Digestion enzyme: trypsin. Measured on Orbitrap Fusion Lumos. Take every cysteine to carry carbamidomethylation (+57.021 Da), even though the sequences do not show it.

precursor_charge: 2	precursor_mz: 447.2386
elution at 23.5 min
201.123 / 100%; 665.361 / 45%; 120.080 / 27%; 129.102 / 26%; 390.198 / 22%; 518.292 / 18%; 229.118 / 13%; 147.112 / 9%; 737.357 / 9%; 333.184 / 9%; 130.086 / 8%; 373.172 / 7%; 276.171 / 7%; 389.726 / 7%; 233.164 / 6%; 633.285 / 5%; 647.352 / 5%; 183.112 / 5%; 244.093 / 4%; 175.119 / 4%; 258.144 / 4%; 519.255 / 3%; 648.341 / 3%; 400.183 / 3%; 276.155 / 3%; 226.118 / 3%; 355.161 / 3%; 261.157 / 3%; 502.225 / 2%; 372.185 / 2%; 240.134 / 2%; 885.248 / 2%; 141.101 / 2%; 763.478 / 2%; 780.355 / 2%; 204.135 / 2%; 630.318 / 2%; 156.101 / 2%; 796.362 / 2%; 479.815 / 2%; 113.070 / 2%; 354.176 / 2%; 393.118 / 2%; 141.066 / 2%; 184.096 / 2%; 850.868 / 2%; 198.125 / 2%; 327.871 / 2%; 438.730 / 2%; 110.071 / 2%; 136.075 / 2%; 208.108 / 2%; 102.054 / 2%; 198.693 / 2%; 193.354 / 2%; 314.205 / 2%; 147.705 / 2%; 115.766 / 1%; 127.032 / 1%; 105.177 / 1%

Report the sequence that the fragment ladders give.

The precursor, m/z 447.2386 with charge state 2+, has neutral mass 892.463 Da.

y series, read from the C-terminus, starting from water plus a proton (19.018):
y1 147.112: +128.094 = K
y2 276.155: +129.043 = E
y3 390.198: +114.043 = N
y4 518.292: +128.094 = K
y5 665.361: +147.069 = F
What is left from the last y ion to MH+: 228.11 = a gap (could be D + L/I, or E + V, or M + P, in either order)

Combined: (228.11 Da)FKNEK. These steps give only the mass of each gap.

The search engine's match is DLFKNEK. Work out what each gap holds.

228.11: DL, 228.111 by calculation
Total: 892.465 Da calculated, 892.463 Da from the precursor.

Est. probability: 99%
Matched peaks: 102.054 is imm E; 120.080 is imm F; 129.102 is y1-H2O+; 130.086 is y1-NH3+; 147.112 is y1+; 201.123 is a2+; 229.118 is b2+; 233.164 is internal-LF-CO; 244.093 is internal-NE; 258.144 is y2-H2O+; 261.157 is internal-LF; 276.155 is y2+; 276.171 is internal-FK; 333.184 is y5++; 372.185 is y3-H2O+; 373.172 is y3-NH3+; 389.726 is y6++; 390.198 is y3+; 438.730 is p-NH3++; 518.292 is y4+; 519.255 is internal-FKNE; 647.352 is y5-H2O+; 665.361 is y5+